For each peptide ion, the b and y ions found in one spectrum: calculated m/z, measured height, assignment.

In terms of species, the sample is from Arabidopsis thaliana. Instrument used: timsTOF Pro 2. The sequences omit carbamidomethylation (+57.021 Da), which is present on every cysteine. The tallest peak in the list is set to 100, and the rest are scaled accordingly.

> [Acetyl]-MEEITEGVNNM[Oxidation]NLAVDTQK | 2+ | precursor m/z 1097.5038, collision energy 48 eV
303.101=79.3% "b2+";432.144=52.9% "b3+";491.246=100.0% "y4+"
646.275=46.4% "b5+";661.352=43.6% "y6+";931.408=17.1% "b8+"
1263.600=45.7% "y11+";1362.668=17.1% "y12+";1419.690=86.4% "y13+"

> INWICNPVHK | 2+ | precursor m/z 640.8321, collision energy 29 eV
414.214=74.0% "b3+";480.293=100.0% "y4+";594.336=59.1% "y5+"
754.366=47.1% "y6+";867.451=42.8% "y7+";898.424=51.5% "b7+"
1053.530=24.0% "y8+"

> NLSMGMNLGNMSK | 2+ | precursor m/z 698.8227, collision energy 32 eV
234.145=53.7% "y2+";315.166=43.1% "b3+";479.228=100.0% "y4+"
536.250=8.1% "y5+";634.269=69.1% "b6+";649.334=69.9% "y6+"
763.377=50.4% "y7+";894.417=63.4% "y8+";951.439=54.5% "y9+"
1082.479=87.0% "y10+";1163.501=52.1% "b11+";1169.511=87.8% "y11+"
1282.595=69.1% "y12+"

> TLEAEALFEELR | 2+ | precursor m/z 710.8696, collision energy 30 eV
344.182=100.0% "b3+";415.219=68.8% "b4+";544.261=39.1% "b5+"
546.288=82.0% "y4+";615.298=59.4% "b6+";693.357=93.0% "y5+"
728.383=59.4% "b7+";806.441=73.4% "y6+";877.478=47.7% "y7+"
1004.494=59.4% "b9+";1006.520=74.2% "y8+";1077.557=66.4% "y9+"
1206.600=45.3% "y10+"

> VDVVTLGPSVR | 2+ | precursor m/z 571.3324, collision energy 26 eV
314.171=60.8% "b3+";458.272=35.0% "y4+";514.287=43.5% "b5+"
515.294=31.2% "y5+";628.378=60.0% "y6+";729.425=100.0% "y7+"
828.494=50.4% "y8+";927.562=15.4% "y9+";1042.589=23.5% "y10+"